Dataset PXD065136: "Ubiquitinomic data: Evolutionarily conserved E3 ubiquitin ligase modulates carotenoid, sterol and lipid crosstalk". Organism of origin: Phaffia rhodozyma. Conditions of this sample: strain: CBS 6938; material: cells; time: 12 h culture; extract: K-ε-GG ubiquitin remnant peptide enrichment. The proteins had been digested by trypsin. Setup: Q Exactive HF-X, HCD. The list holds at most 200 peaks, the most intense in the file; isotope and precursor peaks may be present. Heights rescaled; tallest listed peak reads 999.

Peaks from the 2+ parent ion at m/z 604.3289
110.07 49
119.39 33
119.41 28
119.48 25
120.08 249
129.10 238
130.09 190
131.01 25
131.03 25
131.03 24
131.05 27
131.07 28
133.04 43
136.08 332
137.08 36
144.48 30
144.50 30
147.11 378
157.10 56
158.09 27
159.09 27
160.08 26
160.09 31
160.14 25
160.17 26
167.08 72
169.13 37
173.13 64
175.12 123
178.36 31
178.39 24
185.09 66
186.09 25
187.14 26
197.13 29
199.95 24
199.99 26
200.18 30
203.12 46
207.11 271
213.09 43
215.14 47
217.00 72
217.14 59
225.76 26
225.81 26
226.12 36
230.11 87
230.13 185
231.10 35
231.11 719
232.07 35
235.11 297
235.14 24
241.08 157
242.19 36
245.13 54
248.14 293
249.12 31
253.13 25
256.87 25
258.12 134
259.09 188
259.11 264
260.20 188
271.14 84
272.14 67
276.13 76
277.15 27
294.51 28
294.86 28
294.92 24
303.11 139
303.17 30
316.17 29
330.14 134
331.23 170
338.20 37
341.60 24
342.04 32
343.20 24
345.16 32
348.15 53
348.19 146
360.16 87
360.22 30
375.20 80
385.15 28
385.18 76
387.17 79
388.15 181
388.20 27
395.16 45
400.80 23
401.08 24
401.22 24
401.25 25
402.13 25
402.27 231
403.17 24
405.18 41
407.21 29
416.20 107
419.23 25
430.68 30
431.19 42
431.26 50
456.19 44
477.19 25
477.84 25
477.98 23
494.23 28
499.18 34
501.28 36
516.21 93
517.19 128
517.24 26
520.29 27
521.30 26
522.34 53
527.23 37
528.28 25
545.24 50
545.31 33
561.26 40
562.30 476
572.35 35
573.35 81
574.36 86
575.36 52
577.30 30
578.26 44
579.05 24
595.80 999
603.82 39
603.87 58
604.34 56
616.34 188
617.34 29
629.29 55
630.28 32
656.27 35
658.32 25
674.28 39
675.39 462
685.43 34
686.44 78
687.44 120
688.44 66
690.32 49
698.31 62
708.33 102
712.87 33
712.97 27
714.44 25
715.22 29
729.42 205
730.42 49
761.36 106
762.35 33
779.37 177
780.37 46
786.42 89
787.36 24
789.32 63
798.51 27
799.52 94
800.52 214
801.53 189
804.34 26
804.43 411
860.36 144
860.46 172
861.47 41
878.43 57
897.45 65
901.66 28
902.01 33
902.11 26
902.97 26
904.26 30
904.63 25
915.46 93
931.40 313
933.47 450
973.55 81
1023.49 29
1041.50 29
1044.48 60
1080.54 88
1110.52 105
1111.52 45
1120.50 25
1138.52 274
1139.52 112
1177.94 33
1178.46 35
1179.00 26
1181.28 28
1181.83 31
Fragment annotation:
147.11	y1 +K
360.22	y3 +NV
431.26	y4 +A
545.31	y5 +N
616.34	y6 +A
729.42	y7 +L
860.46	y8 +M
973.55	y9 +L
235.11	b2 +AY
348.19	b3 +L
129.10	y1-H2O
130.09	y1-NH3
343.20	y3-NH3
528.28	y5-NH3
207.11	a2
136.08	immonium Y
137.08	immonium Y M+1
730.42	y7 M+1
861.47	y8 M+1
Best match: AYLMLANANVK (confidence 0.99)
Elemental formula: C54H90N14O15S | Precursor mass error: +0.1 ppm | Protein match: Predicted alpha/beta hydrolase BEM46 (A0A0F7SWE0) | Protein positions: 75-85 | Species: Phaffia rhodozyma | Precursor neutral mass: 1206.643 Da | Residues the ladder does not order: A1-Y2, N9-V10
Looks chimeric with: QFEELC[Carbamidomethyl]AAIK (2+), giving y2 260.20, b2 276.13, y3 331.23, y4 402.27, b3 405.18, y5 562.30, y6 675.39, y7 804.43, y8 933.47, y9 1080.54